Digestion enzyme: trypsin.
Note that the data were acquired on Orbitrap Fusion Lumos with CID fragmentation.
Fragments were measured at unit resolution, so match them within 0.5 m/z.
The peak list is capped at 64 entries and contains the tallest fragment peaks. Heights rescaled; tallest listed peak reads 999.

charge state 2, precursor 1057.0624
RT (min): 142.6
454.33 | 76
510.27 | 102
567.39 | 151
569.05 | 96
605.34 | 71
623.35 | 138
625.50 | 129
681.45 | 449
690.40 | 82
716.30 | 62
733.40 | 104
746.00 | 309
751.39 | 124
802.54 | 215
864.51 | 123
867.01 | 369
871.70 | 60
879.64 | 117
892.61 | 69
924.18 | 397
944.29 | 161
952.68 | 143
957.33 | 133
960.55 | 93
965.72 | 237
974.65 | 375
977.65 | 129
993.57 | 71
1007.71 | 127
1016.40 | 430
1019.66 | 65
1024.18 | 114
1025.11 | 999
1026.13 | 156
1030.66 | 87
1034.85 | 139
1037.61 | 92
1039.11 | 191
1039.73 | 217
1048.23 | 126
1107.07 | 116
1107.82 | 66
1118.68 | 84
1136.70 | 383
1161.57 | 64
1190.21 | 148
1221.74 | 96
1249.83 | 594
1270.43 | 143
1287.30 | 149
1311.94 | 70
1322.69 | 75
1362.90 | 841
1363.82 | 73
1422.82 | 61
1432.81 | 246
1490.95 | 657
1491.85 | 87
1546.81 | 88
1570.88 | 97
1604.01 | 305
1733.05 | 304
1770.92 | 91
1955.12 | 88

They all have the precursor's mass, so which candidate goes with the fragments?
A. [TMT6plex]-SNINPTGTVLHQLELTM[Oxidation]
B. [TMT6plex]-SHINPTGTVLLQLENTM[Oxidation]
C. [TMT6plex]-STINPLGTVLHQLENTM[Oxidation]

B ([TMT6plex]-SHINPTGTVLLQLENTM[Oxidation]).

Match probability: 99%
Matched peaks:
| m/z | ion |
|---|---|
| 1362.90 | b11 |
| 1490.95 | b12 |
| 1249.83 | b10 |
| 681.45 | b4 |
| 924.18 | b15²⁺ |
| 1136.70 | b9 |
| 974.65 | b16²⁺ |
| 867.01 | b14²⁺ |
| 746.00 | b12²⁺ |
| 1604.01 | b13 |
| 1733.05 | b14 |
| 1432.81 | y13 |
| 802.54 | b13²⁺ |
| 567.39 | b3 |
| 623.35 | y5 |
| 977.65 | y8 |
| 625.50 | b10²⁺ |
| 1048.23 | precursor-H2O²⁺ |
| 751.39 | y6 |
| 864.51 | y7 |
| 879.64 | b6 |
| 733.40 | y6-H2O |
| 510.27 | y4 |
| 569.05 | b9²⁺ |
| 1221.74 | a10 |
| 960.55 | y8-NH3 |
| 1037.61 | b8 |
| 1546.81 | y14 |
| 1491.85 | b12+i |
| 1118.68 | b9-H2O |
| 454.33 | b2 |
| 1363.82 | b11+i |
| 605.34 | y5-H2O |
| 1019.66 | b8-H2O |